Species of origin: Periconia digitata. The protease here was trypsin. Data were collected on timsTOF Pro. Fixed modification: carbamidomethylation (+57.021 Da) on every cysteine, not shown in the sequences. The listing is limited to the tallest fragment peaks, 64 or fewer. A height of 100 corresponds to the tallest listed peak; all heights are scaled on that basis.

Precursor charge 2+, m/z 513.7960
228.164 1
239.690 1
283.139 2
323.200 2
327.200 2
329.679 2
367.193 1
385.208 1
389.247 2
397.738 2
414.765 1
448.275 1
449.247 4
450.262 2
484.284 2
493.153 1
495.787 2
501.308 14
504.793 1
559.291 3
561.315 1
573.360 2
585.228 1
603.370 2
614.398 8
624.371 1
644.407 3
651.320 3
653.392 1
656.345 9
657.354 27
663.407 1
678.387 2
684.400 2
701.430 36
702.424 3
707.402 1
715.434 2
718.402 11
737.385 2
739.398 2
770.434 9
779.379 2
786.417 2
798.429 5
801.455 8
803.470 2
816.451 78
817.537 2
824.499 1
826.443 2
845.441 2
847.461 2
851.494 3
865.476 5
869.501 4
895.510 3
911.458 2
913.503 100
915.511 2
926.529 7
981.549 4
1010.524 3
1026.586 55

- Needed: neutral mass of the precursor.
  By the relation M = (m/z − 1.00728) × 2, M is 1025.577 Da.

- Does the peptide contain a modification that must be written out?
  Nope.

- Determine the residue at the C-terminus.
  Arginine (R)

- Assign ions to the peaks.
  y(4) = 501.31; y(5) +L = 614.40; y(6) +S = 701.43; y(7) +D = 816.45; y(8) +P = 913.50; b(7) = 739.40; y(4)-NH3 = 484.28; y(6)-NH3 = 684.40; y(8)-H2O = 895.51; p-H2O++ = 504.79; p = 1026.59; internal-LNV = 327.20

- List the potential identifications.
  {"LPDSLNVLR": 0.99}

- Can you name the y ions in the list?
  y4, y5, y6, y7 and y8.

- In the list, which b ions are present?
  b7.

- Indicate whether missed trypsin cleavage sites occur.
  No missed sites.